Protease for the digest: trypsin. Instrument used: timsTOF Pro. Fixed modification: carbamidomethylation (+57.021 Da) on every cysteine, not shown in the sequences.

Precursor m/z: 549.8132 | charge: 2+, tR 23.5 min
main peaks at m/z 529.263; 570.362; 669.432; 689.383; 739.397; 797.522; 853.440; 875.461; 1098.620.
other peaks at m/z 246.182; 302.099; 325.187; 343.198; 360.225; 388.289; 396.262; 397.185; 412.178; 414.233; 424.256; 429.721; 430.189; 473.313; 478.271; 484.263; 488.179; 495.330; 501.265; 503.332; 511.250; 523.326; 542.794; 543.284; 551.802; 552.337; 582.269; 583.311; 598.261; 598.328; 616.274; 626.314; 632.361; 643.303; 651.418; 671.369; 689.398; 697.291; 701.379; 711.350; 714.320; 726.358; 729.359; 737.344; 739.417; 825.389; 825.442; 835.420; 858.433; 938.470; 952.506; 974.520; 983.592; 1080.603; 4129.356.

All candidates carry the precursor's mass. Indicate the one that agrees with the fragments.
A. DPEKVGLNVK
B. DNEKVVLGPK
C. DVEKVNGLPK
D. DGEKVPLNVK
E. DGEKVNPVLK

It's D: DGEKVPLNVK.

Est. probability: 99%
Fragment matches: 246.182 = y2; 302.099 = b3; 325.187 = int PLN; 343.198 = y3-17; 360.225 = y3; 412.178 = b4-18; 414.233 = int GEKV; 424.256 = int VPLN; 430.189 = b4; 473.313 = y4; 501.265 = a5; 511.250 = b5-18; 529.263 = b5; 570.362 = y5; 626.314 = b6; 669.432 = y6; 739.397 = b7; 797.522 = y7; 825.442 = a8; 835.420 = b8-18; 853.440 = b8; 952.506 = b9; 983.592 = y9; 1098.620 = precursor